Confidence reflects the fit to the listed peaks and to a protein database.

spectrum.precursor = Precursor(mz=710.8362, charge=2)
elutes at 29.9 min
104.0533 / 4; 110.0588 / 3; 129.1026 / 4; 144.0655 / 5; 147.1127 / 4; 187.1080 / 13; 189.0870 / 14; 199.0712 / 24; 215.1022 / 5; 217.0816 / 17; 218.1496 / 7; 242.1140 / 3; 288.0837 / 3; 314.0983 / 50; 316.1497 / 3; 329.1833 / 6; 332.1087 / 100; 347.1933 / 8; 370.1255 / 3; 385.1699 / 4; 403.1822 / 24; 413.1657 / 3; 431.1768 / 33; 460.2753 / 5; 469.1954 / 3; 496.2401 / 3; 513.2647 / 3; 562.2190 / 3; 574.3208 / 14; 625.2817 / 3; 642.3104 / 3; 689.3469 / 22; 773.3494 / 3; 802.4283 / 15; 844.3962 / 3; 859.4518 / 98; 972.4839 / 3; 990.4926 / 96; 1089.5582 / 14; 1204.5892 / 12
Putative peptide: DTDVMGLDNLEAK
Reliability: confident, 99%
Mods: none
Monoisotopic mass: 1419.6552 Da
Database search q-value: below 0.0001
Source protein: Bifunctional purine biosynthesis protein PurH (purH, B2URE6)
Location: 376-388
Organism: Akkermansia muciniphila
Measured neutral mass: 1419.658 Da
Matched peaks: imm(M) = 104.0533, y1-H2O = 129.1026, y1 = 147.1127, internal DV-CO = 187.1080, a2 = 189.0870, b2-H2O = 199.0712, internal DV = 215.1022, b2 = 217.0816, y2 = 218.1496, b3-H2O = 314.0983, internal TDV = 316.1497, y3-H2O = 329.1833, b3 = 332.1087, y3 = 347.1933, a4 = 403.1822, b4-H2O = 413.1657, b4 = 431.1768, y4 = 460.2753, b5 = 562.2190, y5 = 574.3208, y6 = 689.3469, y7 = 802.4283, y8 = 859.4518, y9-H2O = 972.4839, y9 = 990.4926, y10 = 1089.5582, y11 = 1204.5892

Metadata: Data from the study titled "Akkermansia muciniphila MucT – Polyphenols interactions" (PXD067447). Species sampled: Akkermansia muciniphila ATCC BAA-835. Enzyme: trypsin. Spectra were recorded on Orbitrap Exploris 480 using HCD fragmentation.